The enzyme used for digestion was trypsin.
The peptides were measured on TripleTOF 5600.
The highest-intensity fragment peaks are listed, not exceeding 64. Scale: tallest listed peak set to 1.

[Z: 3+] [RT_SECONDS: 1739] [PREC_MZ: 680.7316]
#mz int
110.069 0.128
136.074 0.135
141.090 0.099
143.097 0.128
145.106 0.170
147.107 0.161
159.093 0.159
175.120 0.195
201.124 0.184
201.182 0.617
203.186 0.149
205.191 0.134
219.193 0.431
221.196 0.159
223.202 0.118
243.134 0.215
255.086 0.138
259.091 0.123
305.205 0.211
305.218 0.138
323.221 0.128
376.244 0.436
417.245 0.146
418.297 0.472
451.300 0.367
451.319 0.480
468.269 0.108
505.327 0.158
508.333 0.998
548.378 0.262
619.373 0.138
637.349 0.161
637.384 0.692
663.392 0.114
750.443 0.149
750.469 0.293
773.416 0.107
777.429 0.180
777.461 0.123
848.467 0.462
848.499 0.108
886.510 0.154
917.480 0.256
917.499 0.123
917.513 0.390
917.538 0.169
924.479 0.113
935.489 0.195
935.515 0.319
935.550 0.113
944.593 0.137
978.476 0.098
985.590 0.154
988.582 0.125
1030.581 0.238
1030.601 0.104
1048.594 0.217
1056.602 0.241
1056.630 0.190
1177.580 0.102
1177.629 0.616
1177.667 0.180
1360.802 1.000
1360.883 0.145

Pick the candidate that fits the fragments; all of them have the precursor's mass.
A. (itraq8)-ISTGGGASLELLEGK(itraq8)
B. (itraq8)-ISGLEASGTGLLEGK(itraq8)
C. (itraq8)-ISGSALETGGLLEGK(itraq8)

Answer: A
For the b and y ions, the match counts are 12 for A, 7 for B and 7 for C.

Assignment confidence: confident
Annotated peaks: 451.32: y1 +K(itraq8), 508.33: y2 +G, 637.38: y3 +E, 750.47: y4 +L, 418.30: b1 +(itraq8)-I, 505.33: b2 +S, 663.39: b4 +TG, 777.43: b6 +GG, 848.47: b7 +A, 935.52: b8 +S, 1048.59: b9 +L, 1177.63: b10 +E, 619.37: y3-H2O, 917.50: b8-H2O, 1030.58: b9-H2O